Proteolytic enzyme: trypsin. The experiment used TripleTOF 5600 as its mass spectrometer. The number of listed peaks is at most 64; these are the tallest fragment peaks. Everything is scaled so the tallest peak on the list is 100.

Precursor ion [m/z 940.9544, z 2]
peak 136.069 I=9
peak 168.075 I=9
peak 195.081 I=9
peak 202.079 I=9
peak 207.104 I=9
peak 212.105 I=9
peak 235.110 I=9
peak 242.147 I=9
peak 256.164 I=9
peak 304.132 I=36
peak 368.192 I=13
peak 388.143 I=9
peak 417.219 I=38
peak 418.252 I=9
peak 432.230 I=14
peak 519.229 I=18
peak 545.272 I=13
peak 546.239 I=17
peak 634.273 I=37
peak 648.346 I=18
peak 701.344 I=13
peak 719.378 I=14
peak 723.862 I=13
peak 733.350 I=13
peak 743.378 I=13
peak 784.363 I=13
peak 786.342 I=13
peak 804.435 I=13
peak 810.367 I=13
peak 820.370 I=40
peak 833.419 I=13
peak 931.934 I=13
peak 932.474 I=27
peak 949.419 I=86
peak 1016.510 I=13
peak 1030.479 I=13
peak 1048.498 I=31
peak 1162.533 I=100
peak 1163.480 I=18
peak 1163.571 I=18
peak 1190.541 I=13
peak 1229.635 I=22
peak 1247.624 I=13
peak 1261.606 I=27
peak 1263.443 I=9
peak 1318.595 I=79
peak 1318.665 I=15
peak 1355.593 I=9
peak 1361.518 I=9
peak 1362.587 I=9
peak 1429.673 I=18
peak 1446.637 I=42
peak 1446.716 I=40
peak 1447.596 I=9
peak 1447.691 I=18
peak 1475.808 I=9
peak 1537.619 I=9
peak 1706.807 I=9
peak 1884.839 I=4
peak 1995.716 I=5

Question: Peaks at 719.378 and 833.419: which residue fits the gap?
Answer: The gap equals 114.041 and corresponds to asparagine (N), which has a residue mass of 114.043.

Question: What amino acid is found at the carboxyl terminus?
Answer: Arginine, symbol R.

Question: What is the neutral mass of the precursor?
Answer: It comes to 1879.894 Da, via (m/z − 1.00728) × 2.

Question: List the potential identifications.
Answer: SFSIQGVNVESVDSQER, 99%

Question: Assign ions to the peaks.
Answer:
1162.533	y10+
949.419	y8+
820.370	y7+
417.219	b4-H2O+
634.273	y5+
304.132	b3-H2O+
1048.498	y9+
932.474	b9+
1261.606	y11+
1229.635	b12-H2O+
1429.673	y13-NH3+
719.378	b7+
545.272	b5-H2O+
733.350	y6+
833.419	b8+
931.934	parent-H2O++
1030.479	y9-H2O+
1247.624	b12+
235.110	b2+
1706.807	b16+